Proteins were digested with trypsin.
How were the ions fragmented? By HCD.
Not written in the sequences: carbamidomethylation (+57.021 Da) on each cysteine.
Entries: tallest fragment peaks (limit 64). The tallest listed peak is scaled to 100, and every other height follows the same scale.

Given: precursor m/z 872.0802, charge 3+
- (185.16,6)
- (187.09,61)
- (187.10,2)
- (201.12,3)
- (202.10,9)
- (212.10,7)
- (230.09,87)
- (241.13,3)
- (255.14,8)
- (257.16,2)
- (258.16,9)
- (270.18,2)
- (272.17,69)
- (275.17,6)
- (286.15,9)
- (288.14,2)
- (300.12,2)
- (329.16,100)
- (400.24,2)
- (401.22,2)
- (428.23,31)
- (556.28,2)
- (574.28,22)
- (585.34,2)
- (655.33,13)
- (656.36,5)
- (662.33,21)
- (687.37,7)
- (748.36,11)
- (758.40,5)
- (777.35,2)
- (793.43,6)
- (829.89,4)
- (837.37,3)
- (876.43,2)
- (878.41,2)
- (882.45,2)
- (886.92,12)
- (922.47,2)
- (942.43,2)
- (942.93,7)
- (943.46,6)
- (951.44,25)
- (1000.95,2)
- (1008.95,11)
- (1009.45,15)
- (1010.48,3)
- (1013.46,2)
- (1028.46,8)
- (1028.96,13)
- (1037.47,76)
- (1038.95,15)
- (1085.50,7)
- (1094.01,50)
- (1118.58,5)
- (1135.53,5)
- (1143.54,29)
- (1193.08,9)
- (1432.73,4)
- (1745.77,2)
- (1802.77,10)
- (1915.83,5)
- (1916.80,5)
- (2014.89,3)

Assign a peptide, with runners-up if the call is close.
#1 [+43.0058]-WVVIGDENYGEGSSREHAALEPR [99%]

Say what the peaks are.
202.10 is a1+, 230.09 is b1+, 255.14 is y2-NH3+, 270.18 is internal VIG, 272.17 is y2+, 286.15 is internal RE, 329.16 is b2+, 400.24 is a3+, 401.22 is y3+, 428.23 is b3+, 585.34 is y5+, 655.33 is y12++, 748.36 is y14++, 793.43 is y7+, 878.41 is y16-NH3++, 886.92 is y16++, 922.47 is y8+, 942.43 is y17-H2O++, 942.93 is y17-NH3++, 951.44 is y17++, 1008.95 is y18++, 1009.45 is y18++ M+1, 1028.46 is y19-H2O++, 1028.96 is y19-NH3++, 1037.47 is y19++, 1085.50 is y20-NH3++, 1094.01 is y20++, 1143.54 is y21++, 1193.08 is y22++